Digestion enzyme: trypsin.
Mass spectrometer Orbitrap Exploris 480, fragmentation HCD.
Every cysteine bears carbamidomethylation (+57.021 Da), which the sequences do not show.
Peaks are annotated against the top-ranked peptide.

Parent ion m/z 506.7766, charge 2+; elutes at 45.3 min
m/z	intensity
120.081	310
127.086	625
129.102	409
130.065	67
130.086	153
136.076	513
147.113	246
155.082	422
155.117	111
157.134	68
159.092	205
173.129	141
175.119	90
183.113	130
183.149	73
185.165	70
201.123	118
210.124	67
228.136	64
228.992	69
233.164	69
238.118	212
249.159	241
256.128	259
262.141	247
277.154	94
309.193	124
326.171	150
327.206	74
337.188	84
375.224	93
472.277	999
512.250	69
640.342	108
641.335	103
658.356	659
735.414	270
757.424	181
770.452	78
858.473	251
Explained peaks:
- y(1) +K, 147.113
- y(2) +D, 262.141
- y(3) +L, 375.224
- y(4) +P, 472.277
- y(5) +W, 658.356
- y(6) +V, 757.424
- y(7) +T, 858.473
- b(2) +GP, 155.082
- b(3) +T, 256.128
- y(1)-H2O, 129.102
- y(1)-NH3, 130.086
- y(5)-H2O, 640.342
- y(5)-NH3, 641.335
- b(3)-H2O, 238.118
- b(4)-H2O, 337.188
- a(2), 127.086
- a(3), 228.136
- int. TV-CO, 173.129
- int. TV-H2O, 183.113
- int. TV, 201.123
- int. PLD, 326.171
- int. WPLD, 512.250
- Imm-W, 159.092
Call: GPTVWPLDK (confidence 0.99)
Modified residues: none | Calculated monoisotopic mass: 1011.5389 Da | Explained intensity: 71% | Bond coverage: 7 of 8 | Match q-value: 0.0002 | Measured neutral mass: 1011.539 Da | Order not shown by the fragments: G1-P2